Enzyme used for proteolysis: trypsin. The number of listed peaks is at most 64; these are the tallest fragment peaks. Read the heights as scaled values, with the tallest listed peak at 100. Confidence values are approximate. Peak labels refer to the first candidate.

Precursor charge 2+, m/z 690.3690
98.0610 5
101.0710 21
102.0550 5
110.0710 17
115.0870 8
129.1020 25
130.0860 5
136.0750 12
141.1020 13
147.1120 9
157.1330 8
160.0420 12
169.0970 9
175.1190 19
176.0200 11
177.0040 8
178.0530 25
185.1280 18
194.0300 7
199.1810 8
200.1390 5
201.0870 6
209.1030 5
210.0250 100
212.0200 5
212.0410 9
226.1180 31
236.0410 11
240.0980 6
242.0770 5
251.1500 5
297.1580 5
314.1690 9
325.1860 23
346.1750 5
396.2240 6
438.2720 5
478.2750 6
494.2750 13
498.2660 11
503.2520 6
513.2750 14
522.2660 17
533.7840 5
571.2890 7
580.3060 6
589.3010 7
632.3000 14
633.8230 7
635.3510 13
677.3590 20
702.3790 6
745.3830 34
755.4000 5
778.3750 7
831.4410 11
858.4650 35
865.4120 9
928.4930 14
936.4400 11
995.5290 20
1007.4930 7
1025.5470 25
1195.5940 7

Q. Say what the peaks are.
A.
m/z 175.1190: y1
m/z 503.2520: y4
m/z 632.3000: y5
m/z 745.3830: y6
m/z 858.4650: y7
m/z 995.5290: y8
m/z 498.2660: y8^2+
m/z 533.7840: y9^2+
m/z 1195.5940: y10
m/z 633.8230: y11^2+
m/z 185.1280: b2
m/z 314.1690: b3
m/z 522.2660: b5
m/z 635.3510: b6
m/z 589.3010: y10-H2O^2+
m/z 157.1330: a2
m/z 101.0710: imm Q
m/z 102.0550: imm E
m/z 110.0710: imm H

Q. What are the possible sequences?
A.
- IAEAHLLEQAER [0.99]

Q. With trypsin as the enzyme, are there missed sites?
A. None.